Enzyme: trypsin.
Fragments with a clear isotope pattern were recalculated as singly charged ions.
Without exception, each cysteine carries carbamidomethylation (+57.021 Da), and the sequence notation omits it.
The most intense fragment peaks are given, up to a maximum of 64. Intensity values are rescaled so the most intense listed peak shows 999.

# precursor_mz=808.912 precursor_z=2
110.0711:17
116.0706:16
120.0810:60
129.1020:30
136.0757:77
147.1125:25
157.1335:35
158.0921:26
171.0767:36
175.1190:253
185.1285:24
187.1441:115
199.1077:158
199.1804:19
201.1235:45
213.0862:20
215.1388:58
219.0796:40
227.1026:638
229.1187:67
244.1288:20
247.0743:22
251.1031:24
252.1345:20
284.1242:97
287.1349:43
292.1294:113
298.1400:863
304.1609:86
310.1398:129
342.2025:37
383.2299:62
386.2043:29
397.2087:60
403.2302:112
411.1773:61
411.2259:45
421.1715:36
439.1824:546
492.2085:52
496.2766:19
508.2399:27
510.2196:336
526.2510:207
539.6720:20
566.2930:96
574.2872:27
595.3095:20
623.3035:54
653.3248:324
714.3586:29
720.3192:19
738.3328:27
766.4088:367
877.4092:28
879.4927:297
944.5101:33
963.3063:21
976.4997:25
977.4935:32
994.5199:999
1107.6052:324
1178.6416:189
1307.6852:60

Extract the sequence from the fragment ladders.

The 2+ precursor ion, m/z 808.912, has neutral mass 1615.809 Da.

y series, read from the C-terminus, starting from water plus a proton (19.018):
y1 175.1190: +156.1012 = R
y2 304.1609: +129.0419 = E
y3 403.2302: +99.0693 = V
y4 566.2930: +163.0628 = Y
y5 653.3248: +87.0318 = S
y6 766.4088: +113.0840 = L/I
y7 879.4927: +113.0839 = L/I
y8 994.5199: +115.0272 = D
y9 1107.6052: +113.0853 = L/I
y10 1178.6416: +71.0364 = A
y11 1307.6852: +129.0436 = E
What remains between the final y ion and the whole peptide (MH+)? 309.13 = a gap that this step does not resolve

b series from the N-terminal end, starting value H+ (1.007):
b2 213.0862: +212.0789 = maybe D + P; order not shown
b3 310.1398: +97.0536 = P
b4 439.1824: +129.0426 = E
b5 510.2196: +71.0372 = A
b6 623.3035: +113.0839 = L/I
b7 738.3328: +115.0293 = D

Together the steps give <gap 212.0789>PEALDLLSYVER, with each open stretch written as its mass. L stands for leucine or isoleucine, which have the same mass.

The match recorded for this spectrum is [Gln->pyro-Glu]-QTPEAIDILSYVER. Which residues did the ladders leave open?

212.0789: [Gln->pyro-Glu]-QT, 212.080 by calculation
Total: 1615.809 Da calculated, 1615.809 Da from the precursor.

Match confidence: confident, 99%
Assigned peaks:
m/z 175.1190: y1 +R
m/z 304.1609: y2 +E
m/z 403.2302: y3 +V
m/z 566.2930: y4 +Y
m/z 653.3248: y5 +S
m/z 766.4088: y6 +L
m/z 879.4927: y7 +I
m/z 994.5199: y8 +D
m/z 1107.6052: y9 +I
m/z 1178.6416: y10 +A
m/z 1307.6852: y11 +E
m/z 213.0862: b2 +[Gln->pyro-Glu]-QT
m/z 310.1398: b3 +P
m/z 439.1824: b4 +E
m/z 510.2196: b5 +A
m/z 623.3035: b6 +I
m/z 738.3328: b7 +D
m/z 158.0921: y1-NH3
m/z 287.1349: y2-NH3
m/z 386.2043: y3-NH3
m/z 977.4935: y8-NH3
m/z 292.1294: b3-H2O
m/z 421.1715: b4-H2O
m/z 492.2085: b5-H2O
m/z 720.3192: b7-H2O
m/z 595.3095: a6
m/z 157.1335: internal AI-CO
m/z 185.1285: internal AI
m/z 199.1077: internal TP
m/z 201.1235: internal LS
m/z 227.1026: internal PE
m/z 229.1187: internal ID
m/z 251.1031: internal SY
m/z 298.1400: internal PEA
m/z 342.2025: internal IDI
m/z 411.2259: internal PEAI
m/z 526.2510: internal PEAID
m/z 136.0757: immonium Y